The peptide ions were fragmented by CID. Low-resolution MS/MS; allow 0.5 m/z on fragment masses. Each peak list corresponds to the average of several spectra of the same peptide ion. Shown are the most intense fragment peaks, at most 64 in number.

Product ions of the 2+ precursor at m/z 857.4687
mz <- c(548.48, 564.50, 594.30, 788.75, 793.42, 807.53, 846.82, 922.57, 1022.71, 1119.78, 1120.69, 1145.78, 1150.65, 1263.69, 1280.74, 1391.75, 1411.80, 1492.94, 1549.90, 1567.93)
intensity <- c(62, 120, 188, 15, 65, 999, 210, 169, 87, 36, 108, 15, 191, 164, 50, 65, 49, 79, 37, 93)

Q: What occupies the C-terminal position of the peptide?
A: K (lysine).

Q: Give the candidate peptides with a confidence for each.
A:
  (+304.21)-C(+57.02)EVVDGGELK(+304.21) (99%)

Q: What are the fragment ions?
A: y2 564.50, y5 807.53, y6 922.57, y8 1120.69, b2 594.30, b8 1150.65, b9 1263.69

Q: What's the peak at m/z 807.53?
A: The peak at m/z 807.53 is y5: the last 5 residues (GGELK), charge 1+.

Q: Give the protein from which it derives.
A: Plastidial pyruvate kinase 2 (PKP2, Q9FLW9), residues 250 to 259.